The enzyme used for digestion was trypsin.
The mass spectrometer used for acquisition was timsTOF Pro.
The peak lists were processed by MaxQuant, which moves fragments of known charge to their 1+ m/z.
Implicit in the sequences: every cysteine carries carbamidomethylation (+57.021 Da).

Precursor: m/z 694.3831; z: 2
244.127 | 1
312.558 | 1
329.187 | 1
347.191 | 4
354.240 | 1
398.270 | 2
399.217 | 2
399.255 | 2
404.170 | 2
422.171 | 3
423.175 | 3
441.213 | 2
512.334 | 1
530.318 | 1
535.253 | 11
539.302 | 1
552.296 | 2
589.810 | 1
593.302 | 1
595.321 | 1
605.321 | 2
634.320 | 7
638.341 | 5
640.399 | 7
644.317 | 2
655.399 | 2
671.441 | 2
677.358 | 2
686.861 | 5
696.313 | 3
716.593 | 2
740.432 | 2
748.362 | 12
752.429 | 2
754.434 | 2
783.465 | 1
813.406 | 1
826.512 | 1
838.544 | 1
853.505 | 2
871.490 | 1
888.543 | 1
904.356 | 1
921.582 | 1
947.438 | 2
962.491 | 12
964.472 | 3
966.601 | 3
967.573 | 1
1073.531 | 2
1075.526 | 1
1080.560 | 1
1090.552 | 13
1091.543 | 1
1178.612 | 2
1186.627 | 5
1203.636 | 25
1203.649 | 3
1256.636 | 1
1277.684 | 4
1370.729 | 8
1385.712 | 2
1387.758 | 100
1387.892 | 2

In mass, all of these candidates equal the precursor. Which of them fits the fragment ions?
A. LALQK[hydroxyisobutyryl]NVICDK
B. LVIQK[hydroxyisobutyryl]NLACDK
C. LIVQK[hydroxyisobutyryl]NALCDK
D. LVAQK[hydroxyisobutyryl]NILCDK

A fits best. A count of matched b and y ions gives 11 for A, 2 for B, 4 for C and 5 for D.

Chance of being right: 90%
What each peak is:
244.13 y2-H2O
422.17 y3
535.25 y4
634.32 y5
640.40 b5
748.36 y6
754.43 b6
853.51 b7
962.49 y7
966.60 b8
1073.53 y8-NH3
1090.55 y8
1203.64 y9
1387.76 prec